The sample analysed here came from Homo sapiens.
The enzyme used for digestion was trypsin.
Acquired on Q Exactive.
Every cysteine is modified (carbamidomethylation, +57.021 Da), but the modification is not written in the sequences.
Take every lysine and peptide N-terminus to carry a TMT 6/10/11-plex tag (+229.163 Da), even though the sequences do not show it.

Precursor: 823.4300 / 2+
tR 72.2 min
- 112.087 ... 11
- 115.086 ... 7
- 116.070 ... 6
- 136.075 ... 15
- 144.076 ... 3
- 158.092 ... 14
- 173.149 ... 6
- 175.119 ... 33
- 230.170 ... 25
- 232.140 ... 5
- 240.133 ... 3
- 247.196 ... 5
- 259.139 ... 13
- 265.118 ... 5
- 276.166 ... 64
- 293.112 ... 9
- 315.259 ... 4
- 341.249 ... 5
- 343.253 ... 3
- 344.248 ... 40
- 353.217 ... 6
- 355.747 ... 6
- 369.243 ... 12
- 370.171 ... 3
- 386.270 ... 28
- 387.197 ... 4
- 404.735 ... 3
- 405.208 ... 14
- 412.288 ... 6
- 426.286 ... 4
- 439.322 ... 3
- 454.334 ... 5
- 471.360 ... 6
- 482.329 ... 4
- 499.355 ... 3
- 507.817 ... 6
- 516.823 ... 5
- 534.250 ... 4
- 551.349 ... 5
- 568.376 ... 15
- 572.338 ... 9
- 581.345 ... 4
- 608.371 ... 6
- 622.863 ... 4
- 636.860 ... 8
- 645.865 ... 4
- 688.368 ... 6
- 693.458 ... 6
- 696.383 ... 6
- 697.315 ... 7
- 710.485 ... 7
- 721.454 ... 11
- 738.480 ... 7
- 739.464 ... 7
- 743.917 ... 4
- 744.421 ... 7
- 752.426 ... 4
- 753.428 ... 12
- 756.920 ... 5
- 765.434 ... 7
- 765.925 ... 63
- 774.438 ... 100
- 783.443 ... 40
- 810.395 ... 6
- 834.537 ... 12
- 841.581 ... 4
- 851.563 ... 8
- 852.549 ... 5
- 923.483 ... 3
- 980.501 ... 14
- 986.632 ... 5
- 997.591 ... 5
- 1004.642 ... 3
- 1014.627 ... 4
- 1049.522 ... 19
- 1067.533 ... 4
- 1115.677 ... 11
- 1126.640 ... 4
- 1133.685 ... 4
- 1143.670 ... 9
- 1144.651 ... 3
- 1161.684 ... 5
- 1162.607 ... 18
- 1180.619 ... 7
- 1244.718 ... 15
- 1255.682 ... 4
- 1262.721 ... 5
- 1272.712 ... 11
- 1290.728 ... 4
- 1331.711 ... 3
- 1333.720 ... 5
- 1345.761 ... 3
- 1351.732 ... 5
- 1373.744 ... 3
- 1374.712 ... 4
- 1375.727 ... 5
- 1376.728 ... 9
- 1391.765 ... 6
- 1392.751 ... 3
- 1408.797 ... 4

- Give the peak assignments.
  y1 175.119, y2 276.166, y3 405.208, y4 534.250, y5 697.315, y6 810.395, y7 923.483, y8 980.501, b1 386.270, b2 499.355, y1-NH3 158.092, y2-NH3 259.139, y3-H2O 387.197, y9-H3PO4 1049.522, y10-H3PO4 1162.607, b2-NH3 482.329, b3-H3PO4 568.376, b5-H3PO4 738.480, b6-H3PO4 851.563, b6-H3PO4²⁺ 426.286, b7-H3PO4 1014.627, b7-H3PO4²⁺ 507.817, b8-H3PO4 1143.670, b8-H3PO4²⁺ 572.338, b9-H3PO4 1272.712, b9-H3PO4²⁺ 636.860, a2 471.360, p-H3PO4²⁺ 774.438, int. YE-CO 265.118, int. YE 293.112, imm R-NH3 112.087, imm Y 136.075, whole tag 230.170

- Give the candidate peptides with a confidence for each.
  RIS(ph)GLIYEETR
Confidence: 0.99